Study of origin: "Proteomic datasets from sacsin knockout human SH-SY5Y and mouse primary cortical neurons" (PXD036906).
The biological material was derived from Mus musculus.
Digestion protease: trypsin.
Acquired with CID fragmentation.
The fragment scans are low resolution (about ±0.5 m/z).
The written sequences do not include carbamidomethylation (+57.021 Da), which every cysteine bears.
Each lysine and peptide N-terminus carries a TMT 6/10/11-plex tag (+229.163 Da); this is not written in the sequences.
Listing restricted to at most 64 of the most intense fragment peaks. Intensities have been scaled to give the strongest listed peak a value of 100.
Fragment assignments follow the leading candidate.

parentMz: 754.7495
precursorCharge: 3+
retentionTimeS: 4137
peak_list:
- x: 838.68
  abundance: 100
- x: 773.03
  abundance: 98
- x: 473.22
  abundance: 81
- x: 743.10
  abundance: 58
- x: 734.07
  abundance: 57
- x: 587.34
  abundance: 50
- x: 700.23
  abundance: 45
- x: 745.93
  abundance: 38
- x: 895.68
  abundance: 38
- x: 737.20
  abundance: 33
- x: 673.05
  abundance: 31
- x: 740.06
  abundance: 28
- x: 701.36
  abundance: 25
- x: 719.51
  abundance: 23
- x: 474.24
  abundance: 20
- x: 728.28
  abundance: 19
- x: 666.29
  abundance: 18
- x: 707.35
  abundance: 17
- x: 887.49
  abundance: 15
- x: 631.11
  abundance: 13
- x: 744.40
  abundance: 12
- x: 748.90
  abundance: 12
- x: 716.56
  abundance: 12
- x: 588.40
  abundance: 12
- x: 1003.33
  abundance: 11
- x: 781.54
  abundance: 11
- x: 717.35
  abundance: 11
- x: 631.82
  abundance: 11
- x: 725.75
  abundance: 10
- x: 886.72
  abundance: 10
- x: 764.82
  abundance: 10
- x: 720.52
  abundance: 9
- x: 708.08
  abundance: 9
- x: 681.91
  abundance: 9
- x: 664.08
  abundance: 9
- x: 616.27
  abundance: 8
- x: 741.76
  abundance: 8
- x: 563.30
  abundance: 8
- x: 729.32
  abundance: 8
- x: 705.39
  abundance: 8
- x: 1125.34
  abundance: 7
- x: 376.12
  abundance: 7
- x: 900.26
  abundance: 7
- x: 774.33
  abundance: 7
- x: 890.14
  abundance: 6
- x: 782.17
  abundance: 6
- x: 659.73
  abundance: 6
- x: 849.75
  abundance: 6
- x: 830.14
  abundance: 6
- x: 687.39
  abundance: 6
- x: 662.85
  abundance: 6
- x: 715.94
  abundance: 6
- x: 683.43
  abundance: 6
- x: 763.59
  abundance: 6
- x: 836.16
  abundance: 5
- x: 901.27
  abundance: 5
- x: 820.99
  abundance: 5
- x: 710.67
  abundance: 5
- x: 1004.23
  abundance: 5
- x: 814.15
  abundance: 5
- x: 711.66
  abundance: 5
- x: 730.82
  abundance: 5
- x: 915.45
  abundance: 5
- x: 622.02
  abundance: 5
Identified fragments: 376.12 y1 +K; 473.22 y2 +P; 587.34 y3 +N; 700.23 y4 +I; 616.27 b3 +CII; 744.40 b4 +Q; 1003.33 b6 +MQ; 631.11 b9^2+ +GNS; 681.91 b10^2+ +T; 725.75 b11^2+ +S; 838.68 b13^2+ +II; 895.68 b14^2+ +N; 683.43 y4-NH3; 673.05 b10-H2O^2+; 773.03 b12-H2O^2+; 748.90 prec-H2O^3+; 474.24 y2 isotope; 588.40 y3 isotope; 701.36 y4 isotope; 1004.23 b6 isotope
Proposed sequence: CIIQMQGNSTSIINPK (prob. 0.99)
Modifications: only the fixed ones | Molecular formula: C91[13C]8H170N24[15N]2O29S2 | Calculated monoisotopic mass: 2261.2278 Da | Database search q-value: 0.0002 | Protein: Kinesin-like protein KIF1B (Kif1b, Q60575) | Residues: 26-41 | Precursor neutral mass: 2261.227 Da